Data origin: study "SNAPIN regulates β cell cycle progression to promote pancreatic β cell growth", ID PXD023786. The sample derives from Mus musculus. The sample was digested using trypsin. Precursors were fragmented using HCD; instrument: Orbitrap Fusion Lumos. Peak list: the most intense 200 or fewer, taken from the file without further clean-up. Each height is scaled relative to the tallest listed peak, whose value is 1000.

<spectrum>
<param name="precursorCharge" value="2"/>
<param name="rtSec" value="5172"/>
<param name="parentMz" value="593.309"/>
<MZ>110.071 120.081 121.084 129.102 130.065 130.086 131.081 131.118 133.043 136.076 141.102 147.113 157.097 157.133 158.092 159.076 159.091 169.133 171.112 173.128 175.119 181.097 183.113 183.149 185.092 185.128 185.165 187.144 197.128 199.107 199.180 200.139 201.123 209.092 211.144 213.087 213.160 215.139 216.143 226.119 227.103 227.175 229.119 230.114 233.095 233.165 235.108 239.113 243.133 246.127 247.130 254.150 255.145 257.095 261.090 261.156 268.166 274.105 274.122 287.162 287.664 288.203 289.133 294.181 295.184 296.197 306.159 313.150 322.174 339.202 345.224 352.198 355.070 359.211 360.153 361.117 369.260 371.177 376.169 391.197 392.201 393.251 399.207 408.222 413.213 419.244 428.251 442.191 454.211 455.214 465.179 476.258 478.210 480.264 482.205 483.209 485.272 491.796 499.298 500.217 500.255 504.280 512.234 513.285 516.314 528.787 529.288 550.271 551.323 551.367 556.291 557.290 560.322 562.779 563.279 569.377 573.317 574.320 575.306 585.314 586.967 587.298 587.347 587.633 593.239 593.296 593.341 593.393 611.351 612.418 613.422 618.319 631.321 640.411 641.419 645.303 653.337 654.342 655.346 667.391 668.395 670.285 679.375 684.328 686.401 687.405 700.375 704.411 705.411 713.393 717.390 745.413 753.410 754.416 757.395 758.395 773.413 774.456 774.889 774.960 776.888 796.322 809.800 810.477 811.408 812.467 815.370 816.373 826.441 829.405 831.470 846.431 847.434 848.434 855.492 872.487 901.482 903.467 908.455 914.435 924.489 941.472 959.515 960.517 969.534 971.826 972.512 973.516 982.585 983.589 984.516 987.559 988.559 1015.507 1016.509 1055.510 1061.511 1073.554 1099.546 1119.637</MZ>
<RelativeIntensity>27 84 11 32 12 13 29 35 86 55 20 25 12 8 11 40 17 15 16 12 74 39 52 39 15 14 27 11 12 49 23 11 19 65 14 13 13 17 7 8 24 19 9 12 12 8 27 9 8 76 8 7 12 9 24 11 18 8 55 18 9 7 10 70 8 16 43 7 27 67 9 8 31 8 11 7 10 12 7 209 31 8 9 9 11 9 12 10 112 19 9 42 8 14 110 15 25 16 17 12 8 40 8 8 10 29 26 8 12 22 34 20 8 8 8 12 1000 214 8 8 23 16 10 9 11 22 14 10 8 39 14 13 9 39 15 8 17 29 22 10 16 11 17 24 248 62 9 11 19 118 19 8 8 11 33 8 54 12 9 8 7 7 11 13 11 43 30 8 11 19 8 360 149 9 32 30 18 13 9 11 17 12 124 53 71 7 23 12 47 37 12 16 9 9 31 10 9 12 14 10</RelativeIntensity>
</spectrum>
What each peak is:
* 175.119 = y1+
* 306.159 = y2+
* 419.244 = y3+
* 573.317 = y5+
* 287.162 = y5++
* 686.401 = y6+
* 846.431 = y7+
* 959.515 = y8+
* 480.264 = y8++
* 528.787 = y9++
* 227.103 = b2+
* 500.217 = b4+
* 158.092 = y1-NH3+
* 289.133 = y2-NH3+
* 556.291 = y5-NH3+
* 829.405 = y7-NH3+
* 209.092 = b2-H2O+
* 322.174 = b3-H2O+
* 482.205 = b4-H2O+
* 199.107 = a2+
* 171.112 = int GI
* 183.149 = int PI-CO
* 211.144 = int PI
* 246.127 = int IC(+57.02)-CO
* 268.166 = int LPG
* 274.122 = int IC(+57.02)
* 371.177 = int PIC(+57.02)
* 399.207 = int PGIM
* 133.043 = C(cam) immonium
* 247.130 = int IC(+57.02)-CO 13C
* 287.664 = y5++ 13C
* 483.209 = b4-H2O+ 13C
* 529.288 = y9++ 13C
* 557.290 = y5-NH3+ 13C
* 574.320 = y5+ 13C
* 687.405 = y6+ 13C
* 847.434 = y7+ 13C
* 848.434 = y7+ 13C2
* 960.517 = y8+ 13C
Match: EPIC(+57.02)LPGIMR (very strong, 99%)
Formula: C51H88N14O14S2
Calculated monoisotopic mass: 1184.6046 Da
Share of listed intensity explained: 50%
Cleavages seen: 8 of 9
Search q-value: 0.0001
Taxon: Mus musculus
Residues the ladder does not order: P6-G7